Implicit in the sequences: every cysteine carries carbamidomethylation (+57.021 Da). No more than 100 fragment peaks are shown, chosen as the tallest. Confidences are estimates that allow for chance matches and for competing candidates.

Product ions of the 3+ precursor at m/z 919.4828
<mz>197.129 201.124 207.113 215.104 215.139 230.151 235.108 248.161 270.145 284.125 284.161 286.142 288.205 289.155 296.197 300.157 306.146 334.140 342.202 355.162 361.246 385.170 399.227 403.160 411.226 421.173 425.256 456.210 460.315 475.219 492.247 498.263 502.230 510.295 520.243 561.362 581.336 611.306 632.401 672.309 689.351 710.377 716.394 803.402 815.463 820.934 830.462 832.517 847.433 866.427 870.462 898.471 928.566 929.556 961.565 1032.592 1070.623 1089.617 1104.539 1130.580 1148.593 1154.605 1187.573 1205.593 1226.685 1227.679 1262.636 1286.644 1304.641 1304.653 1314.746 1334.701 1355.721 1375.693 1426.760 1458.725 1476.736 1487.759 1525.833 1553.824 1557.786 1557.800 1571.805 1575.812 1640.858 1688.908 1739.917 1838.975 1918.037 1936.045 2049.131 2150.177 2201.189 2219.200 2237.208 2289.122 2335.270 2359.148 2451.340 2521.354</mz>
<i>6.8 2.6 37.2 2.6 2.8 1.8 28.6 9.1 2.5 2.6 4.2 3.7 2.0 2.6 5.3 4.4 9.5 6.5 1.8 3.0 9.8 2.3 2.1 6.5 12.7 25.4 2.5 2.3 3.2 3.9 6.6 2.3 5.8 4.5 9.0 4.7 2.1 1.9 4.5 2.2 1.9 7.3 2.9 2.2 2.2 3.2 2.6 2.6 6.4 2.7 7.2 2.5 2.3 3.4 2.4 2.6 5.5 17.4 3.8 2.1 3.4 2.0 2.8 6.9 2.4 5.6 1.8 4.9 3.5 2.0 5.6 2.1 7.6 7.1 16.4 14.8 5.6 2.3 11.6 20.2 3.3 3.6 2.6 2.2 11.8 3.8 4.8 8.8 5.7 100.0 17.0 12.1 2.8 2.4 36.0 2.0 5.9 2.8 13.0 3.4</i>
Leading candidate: SFADVSTLPVVDVAEHGAETVATVLTK 99%
Precursor error: -0.5 ppm; Matched intensity: 68%; Bonds covered: 22 of 26; Source protein: Tyrosine--tRNA ligase (tyrS, A0ABY3Z915); Position in protein: 368-394; Protein's organism: Streptomyces rimosus; Measured neutral mass: 2755.427 Da; Stretches of unproven order: S1-F2, P9-V10, T20-V21, T26-K27
Fragment assignments: internal-PV = 197.129; internal-TV = 201.124; a2 = 207.113; internal-DV = 215.104; internal-TL = 215.139; y2-H2O = 230.151; b2 = 235.108; y2 = 248.161; internal-ADV = 286.142; internal-PVV = 296.197; internal-VAE = 300.157; b3 = 306.146; internal-FAD = 334.140; y3 = 361.246; internal-STLP = 399.227; b4-H2O = 403.160; internal-PVVD = 411.226; b4 = 421.173; y4 = 460.315; a5 = 492.247; b5-H2O = 502.230; internal-PVVDV = 510.295; b5 = 520.243; y5 = 561.362; y6 = 632.401; b8-H2O = 803.402; y16++ = 820.934; y8 = 832.517; y17++ = 870.462; y9 = 961.565; y10 = 1032.592; y11 = 1089.617; y12 = 1226.685; y13 = 1355.721; y14 = 1426.760; y15 = 1525.833; y16 = 1640.858; y17 = 1739.917; y19-H2O = 1918.037; y19 = 1936.045; y20 = 2049.131; y21 = 2150.177; y22-H2O = 2219.200; y22 = 2237.208

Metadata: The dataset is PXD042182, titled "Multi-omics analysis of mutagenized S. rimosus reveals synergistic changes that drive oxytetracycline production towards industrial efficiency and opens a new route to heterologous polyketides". This one is from Streptomyces rimosus subsp. rimosus. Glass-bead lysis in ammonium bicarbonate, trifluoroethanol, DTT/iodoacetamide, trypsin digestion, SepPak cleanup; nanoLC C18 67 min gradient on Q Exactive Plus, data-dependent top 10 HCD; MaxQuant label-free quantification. Conditions of this sample: material: cells. Digestion protease: trypsin. The software merged each recognised isotope cluster into one peak at charge 1.